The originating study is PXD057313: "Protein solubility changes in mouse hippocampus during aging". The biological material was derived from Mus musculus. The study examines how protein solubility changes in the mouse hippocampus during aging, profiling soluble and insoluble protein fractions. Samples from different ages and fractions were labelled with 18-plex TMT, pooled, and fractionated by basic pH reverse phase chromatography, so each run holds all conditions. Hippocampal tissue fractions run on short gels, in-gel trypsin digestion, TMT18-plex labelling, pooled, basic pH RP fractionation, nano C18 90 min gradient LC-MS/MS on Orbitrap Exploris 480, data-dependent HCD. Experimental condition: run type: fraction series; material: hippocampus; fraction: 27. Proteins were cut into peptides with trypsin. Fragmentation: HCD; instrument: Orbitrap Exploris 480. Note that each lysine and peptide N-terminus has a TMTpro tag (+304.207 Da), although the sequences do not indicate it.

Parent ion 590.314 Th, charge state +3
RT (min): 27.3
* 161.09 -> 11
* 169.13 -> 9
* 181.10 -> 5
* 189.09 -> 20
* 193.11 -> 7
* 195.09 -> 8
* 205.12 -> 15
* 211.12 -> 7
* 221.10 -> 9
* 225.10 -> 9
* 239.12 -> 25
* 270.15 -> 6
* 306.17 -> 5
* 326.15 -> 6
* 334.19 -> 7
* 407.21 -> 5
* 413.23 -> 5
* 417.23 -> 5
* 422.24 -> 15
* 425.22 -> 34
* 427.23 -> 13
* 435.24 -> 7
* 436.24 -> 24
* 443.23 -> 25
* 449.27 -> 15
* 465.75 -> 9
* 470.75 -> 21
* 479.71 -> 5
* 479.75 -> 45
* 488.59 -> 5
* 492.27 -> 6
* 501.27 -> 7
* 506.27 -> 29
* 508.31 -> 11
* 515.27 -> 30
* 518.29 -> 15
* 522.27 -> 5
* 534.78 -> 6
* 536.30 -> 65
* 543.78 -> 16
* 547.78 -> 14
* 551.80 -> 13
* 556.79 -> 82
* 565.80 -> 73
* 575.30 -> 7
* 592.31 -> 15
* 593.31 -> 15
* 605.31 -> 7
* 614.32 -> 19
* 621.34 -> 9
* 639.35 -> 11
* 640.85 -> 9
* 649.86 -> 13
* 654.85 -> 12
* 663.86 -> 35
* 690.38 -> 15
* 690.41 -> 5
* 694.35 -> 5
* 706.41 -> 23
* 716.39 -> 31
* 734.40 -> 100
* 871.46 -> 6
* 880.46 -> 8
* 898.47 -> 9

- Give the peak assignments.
  161.09: int(TS-CO); 189.09: int(TS); 205.12: y2; 211.12: int(TH-CO); 221.10: int(TH-H2O); 225.10: int(HS); 239.12: int(TH); 270.15: int(ATP); 306.17: y3; 326.15: int(THS); 334.19: int(PVH); 425.22: y4-H2O; 427.23: b6-H2O^2+; 435.24: int(TPVH); 436.24: b6^2+; 443.23: y4; 449.27: b2; 470.75: b7-H2O^2+; 479.75: b7^2+; 506.27: b8-H2O^2+; 508.31: a3; 515.27: b8^2+; 518.29: b3-H2O; 522.27: int(PVHTS); 536.30: b3; 556.79: b9-H2O^2+; 565.80: b9^2+; 605.31: b10-H2O^2+; 614.32: b10^2+; 621.34: y6-H2O; 639.35: y6; 654.85: b11-H2O^2+; 663.86: b11^2+; 706.41: a5; 716.39: b5-H2O; 734.40: b5; 871.46: b6; 880.46: y9-H2O; 898.47: y9

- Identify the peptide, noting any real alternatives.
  {"GSSPTHSATPVHTSV": 0.99}

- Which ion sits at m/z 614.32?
  What appears at m/z 614.32 is b10^2+, namely the first 10 residues (GSSPTHSATP), charge 2+.

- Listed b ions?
  b2, b3, b5, b6, b7, b8, b9, b10 and b11.